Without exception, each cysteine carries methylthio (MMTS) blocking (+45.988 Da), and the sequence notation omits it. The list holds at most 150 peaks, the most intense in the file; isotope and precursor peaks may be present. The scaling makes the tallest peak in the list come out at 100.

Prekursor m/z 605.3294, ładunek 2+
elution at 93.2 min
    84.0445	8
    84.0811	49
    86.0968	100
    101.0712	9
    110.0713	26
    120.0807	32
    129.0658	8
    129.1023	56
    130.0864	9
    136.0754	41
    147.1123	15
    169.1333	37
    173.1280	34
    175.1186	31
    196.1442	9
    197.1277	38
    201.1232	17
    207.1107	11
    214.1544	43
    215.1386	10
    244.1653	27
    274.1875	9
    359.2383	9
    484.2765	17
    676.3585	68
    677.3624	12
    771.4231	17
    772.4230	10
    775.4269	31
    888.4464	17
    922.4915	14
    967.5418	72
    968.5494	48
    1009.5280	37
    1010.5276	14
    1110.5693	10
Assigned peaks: 175.1186: y1, 359.2383: y3, 676.3585: y6, 775.4269: y7, 922.4915: y8, 1009.5280: y9, 1110.5693: y10, 201.1232: b2, 173.1280: a2, 86.0968: immonium L/I, 120.0807: immonium F, 677.3624: y6 isotope, 1010.5276: y9 isotope
Sequence: VTSFVTTDLAR 99%
Elemental formula: C53H88N14O18; Error: +3.4 ppm; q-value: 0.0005; Measured neutral mass: 1208.644 Da

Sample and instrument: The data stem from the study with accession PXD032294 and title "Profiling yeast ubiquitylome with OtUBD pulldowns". Derived from Saccharomyces cerevisiae. The protease here was trypsin. Tandem mass spectra were obtained on Q Exactive.